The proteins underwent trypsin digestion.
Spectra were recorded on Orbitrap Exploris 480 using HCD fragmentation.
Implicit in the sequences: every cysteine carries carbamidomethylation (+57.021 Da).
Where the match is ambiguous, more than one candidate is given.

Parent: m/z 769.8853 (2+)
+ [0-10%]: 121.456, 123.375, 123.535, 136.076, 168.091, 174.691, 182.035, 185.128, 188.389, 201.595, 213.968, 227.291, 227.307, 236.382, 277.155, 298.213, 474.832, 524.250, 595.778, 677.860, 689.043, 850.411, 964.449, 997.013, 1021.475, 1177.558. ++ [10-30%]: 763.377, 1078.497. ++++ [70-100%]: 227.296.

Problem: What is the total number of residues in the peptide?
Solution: 15 residues long.

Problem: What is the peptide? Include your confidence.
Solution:
  LAIYGGNSPAAM[+15.9949]TTR, confident, 98%

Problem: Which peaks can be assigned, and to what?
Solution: {"136.076": "immonium Y", "185.128": "b2", "298.213": "b3", "524.250": "y4", "763.377": "y7", "850.411": "y8", "964.449": "y9", "1021.475": "y10", "1078.497": "y11", "1177.558": "y12-CH4SO"}

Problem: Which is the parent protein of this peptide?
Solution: Amine oxidase [copper-containing] 3 (AOC3, Q16853), residues 369 to 383.

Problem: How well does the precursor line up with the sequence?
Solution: Referenced to the computed m/z of 769.8852, the error is +0.1 ppm.

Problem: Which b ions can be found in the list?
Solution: b2 and b3.

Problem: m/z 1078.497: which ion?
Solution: Ion y11 is the peak at m/z 1078.497: the last 11 residues (GGNSPAAMTTR), charge 1+.